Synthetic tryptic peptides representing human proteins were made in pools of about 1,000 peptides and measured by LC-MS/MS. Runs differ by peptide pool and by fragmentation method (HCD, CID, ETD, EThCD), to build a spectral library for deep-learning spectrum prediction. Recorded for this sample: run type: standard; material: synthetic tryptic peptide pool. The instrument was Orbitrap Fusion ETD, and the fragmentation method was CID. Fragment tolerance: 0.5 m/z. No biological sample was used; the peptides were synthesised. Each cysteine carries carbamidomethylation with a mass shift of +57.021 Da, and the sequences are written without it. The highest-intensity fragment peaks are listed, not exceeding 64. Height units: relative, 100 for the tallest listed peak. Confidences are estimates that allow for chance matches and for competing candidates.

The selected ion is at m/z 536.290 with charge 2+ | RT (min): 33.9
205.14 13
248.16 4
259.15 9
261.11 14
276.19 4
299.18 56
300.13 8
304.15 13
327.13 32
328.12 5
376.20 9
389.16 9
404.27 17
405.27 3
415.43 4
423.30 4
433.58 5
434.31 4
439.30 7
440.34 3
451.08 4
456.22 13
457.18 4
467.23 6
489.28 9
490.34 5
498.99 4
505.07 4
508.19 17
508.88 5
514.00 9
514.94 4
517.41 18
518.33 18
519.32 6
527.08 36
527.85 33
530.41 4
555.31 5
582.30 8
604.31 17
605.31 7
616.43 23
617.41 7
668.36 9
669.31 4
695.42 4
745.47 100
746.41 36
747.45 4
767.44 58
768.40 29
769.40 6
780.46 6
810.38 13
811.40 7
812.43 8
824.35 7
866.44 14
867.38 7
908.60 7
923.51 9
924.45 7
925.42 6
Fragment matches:
- y2, 248.16
- y5²⁺, 259.15
- a2, 299.18
- b2, 327.13
- y4, 404.27
- y4 M+1, 405.27
- b3, 456.22
- b3 M+1, 457.18
- y5, 517.41
- precursor-H2O²⁺, 527.08
- b4, 555.31
- y6, 616.43
- y6 M+1, 617.41
- b5, 668.36
- b5 M+1, 669.31
- y7, 745.47
- y7 M+1, 746.41
- b7, 824.35
- y8, 908.60
Top candidate: YYEVLGVTK (0.99)
Modified residues: none; Elemental formula: C51H78N10O15; Monoisotopic mass: 1070.5648 Da; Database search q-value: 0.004; Observed mass: 1070.565 Da; Order taken from the database: G6-V7, T8-K9